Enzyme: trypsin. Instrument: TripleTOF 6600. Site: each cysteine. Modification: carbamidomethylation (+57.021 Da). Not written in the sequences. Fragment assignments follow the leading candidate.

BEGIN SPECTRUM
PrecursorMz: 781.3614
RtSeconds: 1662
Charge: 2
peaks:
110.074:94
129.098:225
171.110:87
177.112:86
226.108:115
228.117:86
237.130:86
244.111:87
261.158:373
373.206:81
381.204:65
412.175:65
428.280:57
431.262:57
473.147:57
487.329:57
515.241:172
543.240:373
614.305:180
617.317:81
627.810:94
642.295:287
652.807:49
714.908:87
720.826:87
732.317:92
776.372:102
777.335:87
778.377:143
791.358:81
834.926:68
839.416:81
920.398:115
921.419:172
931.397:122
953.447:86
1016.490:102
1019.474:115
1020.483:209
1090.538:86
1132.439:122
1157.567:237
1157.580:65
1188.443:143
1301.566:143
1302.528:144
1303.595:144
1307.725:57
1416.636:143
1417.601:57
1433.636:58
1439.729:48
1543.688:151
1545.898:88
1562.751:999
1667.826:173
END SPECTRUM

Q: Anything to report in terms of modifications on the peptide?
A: Yes. Modification(s): cyclisation to pyroglutamate on the N-terminus.

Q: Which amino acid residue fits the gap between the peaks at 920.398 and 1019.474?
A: The difference is 99.076, which corresponds to valine (V), residue mass 99.068.

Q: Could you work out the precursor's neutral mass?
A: Mass (neutral) 1560.708 Da, computed as (m/z − 1.00728) × 2.

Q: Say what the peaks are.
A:
261.16,y2 +NK
431.26,y4 +GI
791.36,y7 +CEA
920.40,y8 +E
1019.47,y9 +V
1303.60,y11 +FH
543.24,b4
642.30,b5 +V
931.40,b7 +EC
1188.44,b10 +EAG
1301.57,b11 +I
129.10,y1-H2O
614.31,y6-NH3
1433.64,y12-NH3
515.24,a4

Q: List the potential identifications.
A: [Gln->pyro-Glu]-QFFHVECEAGINK (0.99)

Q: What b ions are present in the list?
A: b4, b5, b7, b10 and b11.

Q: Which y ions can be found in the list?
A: y2, y4, y7, y8, y9 and y11.

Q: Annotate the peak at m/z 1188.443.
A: m/z 1188.443 is labelled b10, which refers to the first 10 residues (QFFHVECEAG), charge 1+.

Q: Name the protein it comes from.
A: Ferritin (X801_02719, A0A1S8X4K2), residues 8 to 20; the same sequence is also encoded elsewhere (other genes: 1).